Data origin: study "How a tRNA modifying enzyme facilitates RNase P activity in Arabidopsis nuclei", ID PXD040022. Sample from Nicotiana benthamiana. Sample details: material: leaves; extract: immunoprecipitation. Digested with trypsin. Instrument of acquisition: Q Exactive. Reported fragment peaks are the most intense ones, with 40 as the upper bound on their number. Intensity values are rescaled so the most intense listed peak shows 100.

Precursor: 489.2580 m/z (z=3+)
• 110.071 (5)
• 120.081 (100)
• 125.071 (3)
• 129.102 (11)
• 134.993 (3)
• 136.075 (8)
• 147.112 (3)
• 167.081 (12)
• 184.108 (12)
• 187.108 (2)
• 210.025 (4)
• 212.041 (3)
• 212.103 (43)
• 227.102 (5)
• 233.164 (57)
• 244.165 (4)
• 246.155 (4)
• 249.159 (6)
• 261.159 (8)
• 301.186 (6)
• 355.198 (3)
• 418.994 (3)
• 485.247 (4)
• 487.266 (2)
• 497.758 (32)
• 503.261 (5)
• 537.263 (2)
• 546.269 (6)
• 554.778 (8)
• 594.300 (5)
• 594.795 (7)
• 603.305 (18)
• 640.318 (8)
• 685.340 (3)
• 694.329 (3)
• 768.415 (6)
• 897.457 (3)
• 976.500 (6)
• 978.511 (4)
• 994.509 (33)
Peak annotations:
147.112	y1 +K
244.165	y2 +P
301.186	y3 +G
503.261	y4 +W[+15.9949]
640.318	y5 +H
768.415	y6 +K
897.457	y7 +E
994.509	y8 +P
497.758	y8++
554.778	y9++ +N
603.305	y10++ +P
261.159	b2 +FL
129.102	y1-H2O
485.247	y4-H2O
976.500	y8-H2O
546.269	y9-NH3++
594.300	y10-H2O++
594.795	y10-NH3++
233.164	a2
184.108	internal-PN-CO
212.103	internal-PN
227.102	internal-PE
355.198	internal-PEK
694.329	internal-PEKHW[+15.9949]
110.071	imm. H
120.081	imm. F
Proposed sequence: FLPNPEKHW[+15.9949]GPK (65%); else FLPNPEKH[+15.9949]WGPK (10%)
Observed mass: 1464.752 Da